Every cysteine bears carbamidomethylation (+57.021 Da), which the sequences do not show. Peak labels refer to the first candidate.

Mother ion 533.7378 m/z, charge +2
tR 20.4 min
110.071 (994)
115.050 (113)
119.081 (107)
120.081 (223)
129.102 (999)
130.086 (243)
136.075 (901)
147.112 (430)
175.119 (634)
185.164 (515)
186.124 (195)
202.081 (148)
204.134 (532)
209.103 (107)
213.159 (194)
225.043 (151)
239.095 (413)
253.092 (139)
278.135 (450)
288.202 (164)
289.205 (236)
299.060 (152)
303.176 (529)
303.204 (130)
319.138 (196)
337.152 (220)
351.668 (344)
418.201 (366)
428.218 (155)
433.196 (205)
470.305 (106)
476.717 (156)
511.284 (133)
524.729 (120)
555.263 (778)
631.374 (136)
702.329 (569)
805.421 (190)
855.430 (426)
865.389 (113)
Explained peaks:
ion	m/z
y1	175.119
y3	303.176
y4	418.201
y5	555.263
y5^2	278.135
y6	702.329
y6^2	351.668
y7	865.389
y7^2	433.196
y8^2	476.717
b2	115.050
b3	202.081
prec-H2O^2	524.729
internal HD	253.092
H immonium	110.071
F immonium	120.081
Y immonium	136.075
Possible identities:
* GGSYFHDGAR | 99%
Theoretical neutral mass: 1065.4628 Da
Precursor error: -1.6 ppm
Explained intensity: 53%
Bonds covered: 7 of 9
Precursor neutral mass: 1065.461 Da

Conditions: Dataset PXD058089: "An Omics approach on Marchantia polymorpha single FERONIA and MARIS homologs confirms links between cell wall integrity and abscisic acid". The sample comes from Marchantia polymorpha. Sample details: run type: fraction series; material: thallus with rhizoids; pooled conditions: Tak-1, Tak-2, Mpfer-1, Mpmri-1; extract: strong cation exchange fractionation; fraction: SCX fraction 8. The peptides come from proteins digested with trypsin. MS/MS on Q Exactive Plus, fragmentation by HCD.